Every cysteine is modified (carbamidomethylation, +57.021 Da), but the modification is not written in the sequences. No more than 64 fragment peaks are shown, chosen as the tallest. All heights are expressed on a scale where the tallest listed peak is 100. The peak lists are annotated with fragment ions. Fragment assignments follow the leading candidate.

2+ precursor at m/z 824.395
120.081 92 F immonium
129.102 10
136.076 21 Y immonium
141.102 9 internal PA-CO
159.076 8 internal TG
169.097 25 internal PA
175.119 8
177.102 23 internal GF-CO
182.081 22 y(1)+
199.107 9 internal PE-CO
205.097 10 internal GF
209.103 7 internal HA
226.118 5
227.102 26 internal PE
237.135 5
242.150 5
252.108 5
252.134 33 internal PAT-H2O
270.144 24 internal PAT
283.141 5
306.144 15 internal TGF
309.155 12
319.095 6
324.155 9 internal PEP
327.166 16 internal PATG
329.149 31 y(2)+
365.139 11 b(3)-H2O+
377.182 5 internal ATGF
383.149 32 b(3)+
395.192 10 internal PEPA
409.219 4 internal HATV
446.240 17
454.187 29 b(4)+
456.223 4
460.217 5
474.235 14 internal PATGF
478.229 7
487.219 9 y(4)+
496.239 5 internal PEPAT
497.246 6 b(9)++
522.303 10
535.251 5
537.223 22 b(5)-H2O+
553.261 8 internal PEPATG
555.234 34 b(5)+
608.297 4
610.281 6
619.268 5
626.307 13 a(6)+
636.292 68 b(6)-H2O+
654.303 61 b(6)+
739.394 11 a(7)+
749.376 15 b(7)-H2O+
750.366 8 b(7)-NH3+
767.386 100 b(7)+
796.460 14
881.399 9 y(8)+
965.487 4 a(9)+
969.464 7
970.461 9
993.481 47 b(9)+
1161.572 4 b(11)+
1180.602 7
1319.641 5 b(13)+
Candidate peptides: {"NMHATVIPEPATGFY": "99%"}
Mods: none
Calculated monoisotopic mass: 1646.7763 Da
Matched intensity: 85%
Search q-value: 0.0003
Protein: Intraflagellar transport protein 57 homolog (IFT57, Q9NWB7)
Organism: Homo sapiens
Stretches of unproven order: N1-H3, P8-E9, P10-A11, T12-G13

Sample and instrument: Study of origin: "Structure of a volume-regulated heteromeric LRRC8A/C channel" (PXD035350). Organisms in this study: Homo sapiens and Mus musculus. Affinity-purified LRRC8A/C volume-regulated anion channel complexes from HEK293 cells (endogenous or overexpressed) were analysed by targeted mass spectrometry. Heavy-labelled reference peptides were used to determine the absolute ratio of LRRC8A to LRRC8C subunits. For digestion, trypsin was used. Tandem mass spectra were obtained on Orbitrap Exploris 480.